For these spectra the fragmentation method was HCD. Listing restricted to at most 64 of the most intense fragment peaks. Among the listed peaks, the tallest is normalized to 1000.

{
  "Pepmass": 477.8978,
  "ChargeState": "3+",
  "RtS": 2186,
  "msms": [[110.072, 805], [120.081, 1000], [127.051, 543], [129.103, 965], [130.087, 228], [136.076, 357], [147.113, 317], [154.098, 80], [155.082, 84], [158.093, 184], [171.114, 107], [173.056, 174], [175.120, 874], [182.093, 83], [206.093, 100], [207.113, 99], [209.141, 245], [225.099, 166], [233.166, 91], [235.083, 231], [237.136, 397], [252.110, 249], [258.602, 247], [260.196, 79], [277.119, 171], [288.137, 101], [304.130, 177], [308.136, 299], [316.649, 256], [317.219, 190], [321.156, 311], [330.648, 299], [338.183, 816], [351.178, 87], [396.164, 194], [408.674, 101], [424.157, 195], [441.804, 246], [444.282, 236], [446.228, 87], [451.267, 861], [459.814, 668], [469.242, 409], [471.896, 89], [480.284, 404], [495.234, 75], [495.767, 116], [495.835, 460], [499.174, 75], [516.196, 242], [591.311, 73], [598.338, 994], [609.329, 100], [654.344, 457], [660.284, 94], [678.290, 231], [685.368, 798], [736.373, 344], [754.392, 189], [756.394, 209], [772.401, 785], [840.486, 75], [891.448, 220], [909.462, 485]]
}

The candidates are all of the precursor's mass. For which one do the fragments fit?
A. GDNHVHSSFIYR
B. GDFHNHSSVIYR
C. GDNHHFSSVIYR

The answer is A, GDNHVHSSFIYR.

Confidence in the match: high, 99%
Fragment ions: y1 +R (175.120), y2 +Y (338.183), y3 +I (451.267), y4 +F (598.338), y5 +S (685.368), y6 +S (772.401), y7 +H (909.462), b2 +GD (173.056), b4 +NH (424.157), b6 +VH (660.284), b6^2+ (330.648), y1-NH3 (158.093), y2-NH3 (321.156), y6-H2O (754.392), y7-H2O (891.448), y7-H2O^2+ (446.228), y8-H2O^2+ (495.767), b8-H2O^2+ (408.674), a4 (396.164), prec-H2O^3+ (471.896), int. HV-CO (209.141), int. HS (225.099), int. HV (237.136), int. NH (252.110), int. NHV (351.178), Imm-H (110.072), Imm-F (120.081), Imm-Y (136.076)